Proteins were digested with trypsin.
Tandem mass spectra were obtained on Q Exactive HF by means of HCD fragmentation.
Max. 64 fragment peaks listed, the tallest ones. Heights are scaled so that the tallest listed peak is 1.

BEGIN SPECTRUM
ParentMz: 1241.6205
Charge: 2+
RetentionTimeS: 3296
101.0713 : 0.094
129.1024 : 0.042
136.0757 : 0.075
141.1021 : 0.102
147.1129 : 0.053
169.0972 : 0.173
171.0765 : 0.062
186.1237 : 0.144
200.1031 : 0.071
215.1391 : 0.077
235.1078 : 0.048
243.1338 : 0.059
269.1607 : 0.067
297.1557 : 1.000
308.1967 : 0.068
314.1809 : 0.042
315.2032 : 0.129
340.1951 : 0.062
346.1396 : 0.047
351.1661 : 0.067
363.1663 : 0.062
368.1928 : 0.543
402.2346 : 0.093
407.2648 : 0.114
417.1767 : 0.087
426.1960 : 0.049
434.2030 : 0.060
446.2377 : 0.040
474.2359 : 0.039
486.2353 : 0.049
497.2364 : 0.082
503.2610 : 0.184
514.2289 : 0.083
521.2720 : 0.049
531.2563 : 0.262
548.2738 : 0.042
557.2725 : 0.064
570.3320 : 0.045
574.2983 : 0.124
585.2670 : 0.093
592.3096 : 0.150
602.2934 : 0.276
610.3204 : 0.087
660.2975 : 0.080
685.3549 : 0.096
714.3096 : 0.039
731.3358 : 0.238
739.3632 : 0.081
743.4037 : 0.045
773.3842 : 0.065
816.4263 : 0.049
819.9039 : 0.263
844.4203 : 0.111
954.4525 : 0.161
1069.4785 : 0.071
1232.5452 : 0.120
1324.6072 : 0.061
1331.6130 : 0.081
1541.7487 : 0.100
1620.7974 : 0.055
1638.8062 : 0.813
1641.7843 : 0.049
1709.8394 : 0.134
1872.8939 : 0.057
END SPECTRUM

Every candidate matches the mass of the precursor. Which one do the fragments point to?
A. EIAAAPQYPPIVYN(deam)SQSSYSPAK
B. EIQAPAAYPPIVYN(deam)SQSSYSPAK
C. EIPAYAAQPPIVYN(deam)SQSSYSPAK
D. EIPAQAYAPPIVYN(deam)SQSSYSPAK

The answer is EIPAQAYAPPIVYN(deam)SQSSYSPAK, option D. The counts of b and y ions that match are 13 for A, 15 for B, 14 for C and 17 for D.

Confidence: 99%
Ion assignments:
y(1)	147.11
y(3)	315.20
y(4)	402.23
y(7)	739.36
y(9)	954.45
y(10)	1069.48
y(11)	1232.55
y(12)	1331.61
y(14)	1541.75
y(15)	1638.81
y(15)²⁺	819.90
y(16)	1709.84
y(17)	1872.89
b(2)	243.13
b(6)	610.32
b(7)	773.38
b(8)	844.42
y(1)-H2O	129.10
y(5)-NH3	548.27
y(15)-H2O	1620.80
b(5)-H2O	521.27
b(6)-H2O	592.31
a(2)	215.14
a(8)	816.43
int PAQ	297.16
int PPI	308.20
int QAY	363.17
int PAQA	368.19
int PPIV	407.26
int AQAY	434.20
int PAQAY	531.26
int PPIVY	570.33
int PAQAYA	602.29
int PPIVYN(deam)	685.35
Q immonium	101.07
Y immonium	136.08